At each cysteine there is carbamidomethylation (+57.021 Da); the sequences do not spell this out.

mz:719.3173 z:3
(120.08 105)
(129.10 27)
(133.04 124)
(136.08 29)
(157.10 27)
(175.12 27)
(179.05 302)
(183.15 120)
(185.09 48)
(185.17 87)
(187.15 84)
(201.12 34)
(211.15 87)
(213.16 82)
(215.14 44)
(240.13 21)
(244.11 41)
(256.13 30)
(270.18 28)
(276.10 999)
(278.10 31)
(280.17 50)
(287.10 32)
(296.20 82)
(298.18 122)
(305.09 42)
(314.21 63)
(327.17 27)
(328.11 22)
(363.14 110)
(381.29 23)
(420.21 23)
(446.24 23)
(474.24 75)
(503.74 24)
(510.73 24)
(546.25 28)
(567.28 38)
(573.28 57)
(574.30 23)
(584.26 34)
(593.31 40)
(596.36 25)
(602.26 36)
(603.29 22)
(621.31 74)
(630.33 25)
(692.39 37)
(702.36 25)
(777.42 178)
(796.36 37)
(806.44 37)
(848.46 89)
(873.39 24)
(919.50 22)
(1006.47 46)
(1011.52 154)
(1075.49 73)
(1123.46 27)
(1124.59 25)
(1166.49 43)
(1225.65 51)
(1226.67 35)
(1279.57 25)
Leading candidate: FPASAFVGNDCLCGSPLSPC (confidence 90%)
Modifications: only the fixed ones; Chemical formula: C92H138N24O30S3; Monoisotopic mass: 2154.9173 Da; Intensity explained: 59%; Cleavages seen: 7 of 19; Precursor neutral mass: 2154.930 Da; Order not shown by the fragments: F1-A5, V7-D10, L12-L17
Peaks accounted for:
- 179.05: y1
- 276.10: y2
- 363.14: y3
- 474.24: b5
- 621.31: b6
- 1006.47: b10
- 1166.49: b11
- 603.29: b6-H2O
- 702.36: b7-H2O
- 446.24: a5
- 593.31: a6
- 129.10: internal VG-CO
- 157.10: internal VG
- 183.15: internal PL-CO
- 185.09: internal SP
- 201.12: internal LS
- 211.15: internal PL
- 256.13: internal PAS
- 280.17: internal SPL-H2O
- 287.10: internal GND
- 298.18: internal SPL
- 305.09: internal CGS
- 327.17: internal PASA
- 120.08: imm. F
- 133.04: imm. C(cam)

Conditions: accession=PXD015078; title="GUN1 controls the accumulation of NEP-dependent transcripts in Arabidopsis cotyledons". Sampled organism(s): Arabidopsis thaliana. The proteins were cleaved with trypsin. Recorded on Q Exactive.